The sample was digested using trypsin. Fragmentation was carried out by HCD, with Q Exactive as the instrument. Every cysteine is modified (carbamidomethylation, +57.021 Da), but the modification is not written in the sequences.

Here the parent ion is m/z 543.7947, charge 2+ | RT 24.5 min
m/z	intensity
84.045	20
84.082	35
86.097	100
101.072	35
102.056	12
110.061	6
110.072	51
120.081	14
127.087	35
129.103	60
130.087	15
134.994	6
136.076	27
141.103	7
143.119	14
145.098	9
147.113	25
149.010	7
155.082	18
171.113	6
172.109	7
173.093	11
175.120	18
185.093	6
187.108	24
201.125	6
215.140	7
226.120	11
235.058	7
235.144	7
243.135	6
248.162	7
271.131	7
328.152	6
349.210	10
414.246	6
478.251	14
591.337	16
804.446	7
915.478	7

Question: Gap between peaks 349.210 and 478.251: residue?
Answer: A gap of 129.041 fits glutamate (E), residue mass 129.043.

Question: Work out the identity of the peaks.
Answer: y1 +K at 147.11, y2 +T at 248.16, y3 +T at 349.21, y4 +E at 478.25, y5 +I at 591.34, y7 +NV at 804.45, b2 +GP at 155.08, y1-H2O at 129.10, y1-NH3 at 130.09, y8-NH3 at 915.48, a2 at 127.09, imm E-H2O at 84.05, imm K-NH3 at 84.08, imm L/I at 86.10, imm Q at 101.07, imm E at 102.06

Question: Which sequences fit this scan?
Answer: GPQNVIETTK
Probability: 99%